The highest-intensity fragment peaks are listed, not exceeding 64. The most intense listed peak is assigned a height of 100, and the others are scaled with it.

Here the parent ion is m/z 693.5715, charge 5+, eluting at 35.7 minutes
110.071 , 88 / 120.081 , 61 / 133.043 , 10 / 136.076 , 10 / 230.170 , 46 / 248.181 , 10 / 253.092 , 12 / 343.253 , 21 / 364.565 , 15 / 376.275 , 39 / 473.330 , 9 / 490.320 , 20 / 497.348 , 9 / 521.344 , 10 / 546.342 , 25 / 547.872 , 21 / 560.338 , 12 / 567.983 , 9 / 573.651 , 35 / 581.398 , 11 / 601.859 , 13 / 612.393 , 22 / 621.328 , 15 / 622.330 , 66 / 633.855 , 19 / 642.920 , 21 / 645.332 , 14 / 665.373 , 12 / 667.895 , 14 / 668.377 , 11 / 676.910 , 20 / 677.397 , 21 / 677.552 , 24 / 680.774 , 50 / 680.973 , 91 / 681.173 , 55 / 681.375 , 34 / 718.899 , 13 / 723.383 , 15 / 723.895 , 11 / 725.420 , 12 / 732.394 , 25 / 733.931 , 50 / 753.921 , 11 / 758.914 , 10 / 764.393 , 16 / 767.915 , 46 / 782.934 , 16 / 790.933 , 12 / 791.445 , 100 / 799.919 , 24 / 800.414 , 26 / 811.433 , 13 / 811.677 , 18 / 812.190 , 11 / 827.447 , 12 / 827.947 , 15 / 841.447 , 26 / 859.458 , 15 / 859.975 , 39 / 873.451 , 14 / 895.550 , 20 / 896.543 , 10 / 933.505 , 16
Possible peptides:
  (tmt)-LVRPE(-h2o)VDVM(ox)C(cam)TAFHDNEETFLK(tmt)K(tmt): 45%
  (tmt)-LVRPEVD(-h2o)VM(ox)C(cam)TAFHDNEETFLK(tmt)K(tmt): 40%
Protein match: Albumin (ALB, P02768) | Taxon: Homo sapiens
Assigned peaks for the leading candidate:
791.445 y9²⁺
680.973 prec-CH4SO⁵⁺+i
110.071 imm. H
120.081 imm. F
681.173 prec-CH4SO⁵⁺+2i
733.931 y8²⁺
680.774 prec-CH4SO⁵⁺
230.170 whole tag
859.975 y10²⁺
376.275 y1
573.651 y10³⁺
681.375 prec-CH4SO⁵⁺+3i
800.414 b12²⁺+i
799.919 b12²⁺
612.393 y6²⁺
343.253 b1
547.872 y5²⁺
676.910 y7²⁺
633.855 b9²⁺
764.393 b11²⁺
782.934 y9-NH3²⁺
933.505 y11²⁺
873.451 b13²⁺
725.420 y8-NH3²⁺
253.092 HD internal
560.338 b8²⁺
581.398 b3-NH3
133.043 imm. C(cam)
497.348 y4²⁺

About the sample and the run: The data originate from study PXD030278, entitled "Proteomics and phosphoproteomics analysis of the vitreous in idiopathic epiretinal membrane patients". Organism(s): Homo sapiens. Conditions of this sample: material: vitreous humor. Proteins were subjected to digestion with trypsin. Recorded with HCD fragmentation (instrument: Orbitrap Exploris 480).